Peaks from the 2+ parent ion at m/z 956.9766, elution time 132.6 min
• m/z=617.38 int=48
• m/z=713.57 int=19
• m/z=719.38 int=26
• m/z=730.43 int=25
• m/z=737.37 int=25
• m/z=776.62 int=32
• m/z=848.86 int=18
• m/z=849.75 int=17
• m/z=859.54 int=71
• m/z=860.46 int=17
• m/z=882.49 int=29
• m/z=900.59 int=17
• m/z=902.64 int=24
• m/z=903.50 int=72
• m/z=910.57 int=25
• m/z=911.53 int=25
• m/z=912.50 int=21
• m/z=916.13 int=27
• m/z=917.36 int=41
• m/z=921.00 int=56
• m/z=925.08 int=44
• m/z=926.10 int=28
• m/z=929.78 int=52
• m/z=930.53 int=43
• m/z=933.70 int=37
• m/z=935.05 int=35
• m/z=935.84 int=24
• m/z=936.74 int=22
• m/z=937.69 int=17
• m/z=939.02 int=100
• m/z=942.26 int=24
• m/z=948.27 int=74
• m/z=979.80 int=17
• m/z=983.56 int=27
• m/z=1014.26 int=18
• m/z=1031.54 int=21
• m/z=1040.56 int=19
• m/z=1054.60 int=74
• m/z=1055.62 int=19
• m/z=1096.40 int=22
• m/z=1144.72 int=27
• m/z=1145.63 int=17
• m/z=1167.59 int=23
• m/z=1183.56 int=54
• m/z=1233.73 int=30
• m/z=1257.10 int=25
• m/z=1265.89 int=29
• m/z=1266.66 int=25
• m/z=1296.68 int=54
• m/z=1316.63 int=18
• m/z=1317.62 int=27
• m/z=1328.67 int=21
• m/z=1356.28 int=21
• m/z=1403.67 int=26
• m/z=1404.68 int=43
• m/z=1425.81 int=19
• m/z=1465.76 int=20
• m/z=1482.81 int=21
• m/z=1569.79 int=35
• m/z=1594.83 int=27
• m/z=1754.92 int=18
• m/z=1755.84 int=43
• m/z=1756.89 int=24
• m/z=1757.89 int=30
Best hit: [TMT6plex]-NSGELEATSSFLESGR (high, 99%)
Modifications: a TMT 6/10/11-plex tag on the N-terminus
Chemical formula: C77[13C]4H130N21[15N]O31
Monoisotopic mass: 1911.9377 Da
Share of listed intensity explained: 34%
Cleavages seen: 10 of 15
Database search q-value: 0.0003
Measured neutral mass: 1911.939 Da
Peaks accounted for: b4 = 617.38; y13^2 or b5-NH3 = 713.57; b5 = 730.43; b6 = 859.54; b6 iso1 = 860.46; y8 = 882.49; b7 = 930.53; precursor-H2O^2 = 948.27; y9 = 983.56; b8 = 1031.54; y10 = 1054.60; y10 iso1 = 1055.62; y11 = 1183.56; y12 = 1296.68; y13 = 1425.81; b12 = 1465.76; y14 = 1482.81; y15 = 1569.79; b13 = 1594.83

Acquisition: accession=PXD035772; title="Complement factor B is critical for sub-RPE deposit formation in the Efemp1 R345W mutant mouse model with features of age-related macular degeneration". Taxonomy: Mus musculus. The digesting enzyme was trypsin. Setup: Orbitrap Fusion Lumos, CID. Fragment tolerance: 0.5 m/z.